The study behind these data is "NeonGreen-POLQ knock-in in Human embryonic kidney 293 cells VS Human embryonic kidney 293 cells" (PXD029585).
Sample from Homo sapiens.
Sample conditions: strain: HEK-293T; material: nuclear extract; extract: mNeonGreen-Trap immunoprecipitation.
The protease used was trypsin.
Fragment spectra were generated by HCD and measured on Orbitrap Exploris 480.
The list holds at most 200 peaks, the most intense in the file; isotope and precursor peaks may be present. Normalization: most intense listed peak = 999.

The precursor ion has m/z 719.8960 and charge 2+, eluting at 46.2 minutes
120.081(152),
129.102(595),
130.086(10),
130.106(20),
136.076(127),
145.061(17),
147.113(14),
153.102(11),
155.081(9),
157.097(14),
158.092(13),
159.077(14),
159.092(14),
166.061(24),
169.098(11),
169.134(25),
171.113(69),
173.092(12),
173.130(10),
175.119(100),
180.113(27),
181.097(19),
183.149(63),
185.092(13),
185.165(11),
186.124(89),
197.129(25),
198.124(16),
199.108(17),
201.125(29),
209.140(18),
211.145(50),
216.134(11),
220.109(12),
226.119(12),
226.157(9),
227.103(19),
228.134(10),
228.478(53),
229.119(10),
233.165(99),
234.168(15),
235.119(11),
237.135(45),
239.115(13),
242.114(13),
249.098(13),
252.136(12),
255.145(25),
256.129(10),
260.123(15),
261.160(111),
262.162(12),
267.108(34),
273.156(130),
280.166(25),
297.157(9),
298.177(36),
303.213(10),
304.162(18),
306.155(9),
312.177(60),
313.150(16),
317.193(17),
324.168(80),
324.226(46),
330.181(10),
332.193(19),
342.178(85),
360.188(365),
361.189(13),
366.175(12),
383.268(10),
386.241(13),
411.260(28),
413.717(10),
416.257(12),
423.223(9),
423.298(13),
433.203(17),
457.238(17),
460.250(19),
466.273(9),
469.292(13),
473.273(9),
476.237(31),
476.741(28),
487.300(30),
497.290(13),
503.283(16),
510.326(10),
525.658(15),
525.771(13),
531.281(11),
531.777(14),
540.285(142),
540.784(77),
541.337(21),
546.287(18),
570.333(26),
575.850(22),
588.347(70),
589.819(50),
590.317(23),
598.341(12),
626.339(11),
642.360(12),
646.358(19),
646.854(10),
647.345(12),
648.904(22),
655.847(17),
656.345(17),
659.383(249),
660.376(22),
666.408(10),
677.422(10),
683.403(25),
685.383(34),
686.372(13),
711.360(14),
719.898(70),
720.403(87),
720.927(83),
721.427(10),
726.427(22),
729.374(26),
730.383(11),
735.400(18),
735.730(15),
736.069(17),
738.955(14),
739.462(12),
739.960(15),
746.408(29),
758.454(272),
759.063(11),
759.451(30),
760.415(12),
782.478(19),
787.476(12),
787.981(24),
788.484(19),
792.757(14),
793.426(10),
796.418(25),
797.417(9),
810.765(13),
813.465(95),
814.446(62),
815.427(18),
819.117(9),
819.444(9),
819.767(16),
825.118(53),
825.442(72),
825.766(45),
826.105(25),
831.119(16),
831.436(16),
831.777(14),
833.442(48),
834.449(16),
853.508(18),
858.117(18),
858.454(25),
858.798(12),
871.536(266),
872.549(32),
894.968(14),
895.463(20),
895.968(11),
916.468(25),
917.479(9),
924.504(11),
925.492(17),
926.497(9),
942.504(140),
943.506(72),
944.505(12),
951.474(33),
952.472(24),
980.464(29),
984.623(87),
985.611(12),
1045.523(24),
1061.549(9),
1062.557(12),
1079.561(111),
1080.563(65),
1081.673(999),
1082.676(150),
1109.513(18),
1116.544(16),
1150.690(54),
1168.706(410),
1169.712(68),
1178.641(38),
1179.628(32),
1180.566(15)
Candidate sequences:
1. FLVHESFLYRK (firm)
PTMs: none
Monoisotopic mass: 1437.7769 Da
Error: +0.4 ppm
Share of listed intensity explained: 26%
Cleavages seen: 9 of 10
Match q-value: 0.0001
Protein: FLYWCH-type zinc finger-containing protein 1 (FLYWCH1, Q4VC44)
Species: Homo sapiens
Neutral mass: 1437.777 Da
Labelled peaks:
y1: 147.113
y2: 303.213
y3: 466.273
y5: 726.427
y6: 813.465
y7: 942.504
y8: 1079.561
y8(2+): 540.285
y9: 1178.641
y9(2+): 589.819
y10(2+): 646.358
b2: 261.160
b4: 497.290
y1-18: 129.102
y1-17: 130.086
y7-18: 924.504
y8-18: 1061.549
y8-18(2+): 531.281
y8-17(2+): 531.777
a2: 233.165
a4: 469.292
prec(2+): 719.898
imm(F): 120.081
imm(Y): 136.076
y1-18 isotope: 130.106
a2 isotope: 234.168
b2 isotope: 262.162
y8(2+) isotope: 540.784
y9(2+) isotope: 590.317
y10(2+) isotope: 646.854
prec(2+) isotope: 720.403
y7 isotope: 943.506
y7 2nd isotope: 944.505
y8 isotope: 1080.563
Looks chimeric with: TGTAEM[Oxidation]SSILEER [z=2] - b2 159.077, y1 175.119, b3 260.123, y2 304.162, y3 433.203, y4 546.287, y6 746.408, y7 833.442, y9 1109.513